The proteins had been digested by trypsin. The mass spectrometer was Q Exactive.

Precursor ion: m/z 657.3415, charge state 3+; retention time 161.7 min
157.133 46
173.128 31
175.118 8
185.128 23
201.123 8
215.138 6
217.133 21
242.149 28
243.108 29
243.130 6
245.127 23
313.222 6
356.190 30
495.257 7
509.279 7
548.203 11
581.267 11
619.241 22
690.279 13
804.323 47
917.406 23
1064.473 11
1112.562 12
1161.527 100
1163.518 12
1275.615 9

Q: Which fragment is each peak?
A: 175.118 y1 | 548.203 y4 | 619.241 y5 | 690.279 y6 | 804.323 y7 | 917.406 y8 | 1064.473 y9 | 1161.527 y10 | 581.267 y10^2 | 185.128 b2 | 242.149 b3 | 245.127 y2-NH3 | 157.133 a2 | 243.108 int. NQ | 356.190 int. NQL

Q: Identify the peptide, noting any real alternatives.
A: ALGVNQLLPFINAAC[+45.9877]HSR (0.99)

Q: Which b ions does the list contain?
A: b2 and b3.

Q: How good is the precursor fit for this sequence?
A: The calculated value is m/z 657.3415, and the resulting error is 0.0 ppm.

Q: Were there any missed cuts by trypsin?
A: Count: 0.